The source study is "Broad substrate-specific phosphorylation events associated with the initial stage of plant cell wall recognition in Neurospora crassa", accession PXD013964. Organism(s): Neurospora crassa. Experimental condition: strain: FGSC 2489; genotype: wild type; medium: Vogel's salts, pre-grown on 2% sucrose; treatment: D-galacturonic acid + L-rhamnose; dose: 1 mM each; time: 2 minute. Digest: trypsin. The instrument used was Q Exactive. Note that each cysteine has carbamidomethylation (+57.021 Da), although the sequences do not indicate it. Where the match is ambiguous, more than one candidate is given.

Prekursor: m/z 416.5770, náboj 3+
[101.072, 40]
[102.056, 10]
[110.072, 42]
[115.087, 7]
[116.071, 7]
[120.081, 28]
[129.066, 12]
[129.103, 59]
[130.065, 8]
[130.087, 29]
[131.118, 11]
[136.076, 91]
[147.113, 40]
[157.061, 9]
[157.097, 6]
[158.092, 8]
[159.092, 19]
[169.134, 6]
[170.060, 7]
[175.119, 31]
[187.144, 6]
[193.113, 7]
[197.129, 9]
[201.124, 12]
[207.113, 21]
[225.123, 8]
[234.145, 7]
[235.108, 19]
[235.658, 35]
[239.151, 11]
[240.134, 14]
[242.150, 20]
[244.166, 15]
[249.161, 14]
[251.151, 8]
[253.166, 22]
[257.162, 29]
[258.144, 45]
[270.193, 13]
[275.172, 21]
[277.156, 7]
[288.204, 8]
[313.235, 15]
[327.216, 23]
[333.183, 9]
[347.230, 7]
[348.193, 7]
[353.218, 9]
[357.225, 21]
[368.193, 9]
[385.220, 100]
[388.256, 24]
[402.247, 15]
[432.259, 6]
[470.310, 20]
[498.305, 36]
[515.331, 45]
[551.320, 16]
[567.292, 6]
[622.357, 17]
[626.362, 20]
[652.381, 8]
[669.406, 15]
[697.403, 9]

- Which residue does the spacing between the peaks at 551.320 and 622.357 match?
  With a residue mass of 71.037, alanine (A) matches the gap of 71.037.

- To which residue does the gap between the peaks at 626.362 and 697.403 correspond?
  The gap equals 71.041 and corresponds to alanine (A), which has a residue mass of 71.037.

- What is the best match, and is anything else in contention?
  LRDIQAYLQK
Estimated confidence: 99%
Alternatives: n/a

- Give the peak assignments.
  147.113 y1, 275.172 y2, 388.256 y3, 551.320 y4, 622.357 y5, 270.193 b2, 385.220 b3, 193.113 b3^2+, 498.305 b4, 626.362 b5, 697.403 b6, 129.103 y1-18, 130.087 y1-17, 257.162 y2-18, 258.144 y2-17, 253.166 b2-17, 368.193 b3-17, 357.225 a3, 470.310 a4, 669.406 a6, 207.113 int. AY-28, 235.108 int. AY, 242.150 int. IQ, 249.161 int. YL-28, 277.156 int. YL, 348.193 int. AYL, 101.072 immonium Q, 136.076 immonium Y

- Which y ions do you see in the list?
  y1, y2, y3, y4 and y5.

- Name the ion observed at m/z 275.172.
  The identity of the m/z 275.172 peak is y2: the last 2 residues (QK), charge 1+.

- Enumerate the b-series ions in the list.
  b2, b3, b4, b5 and b6.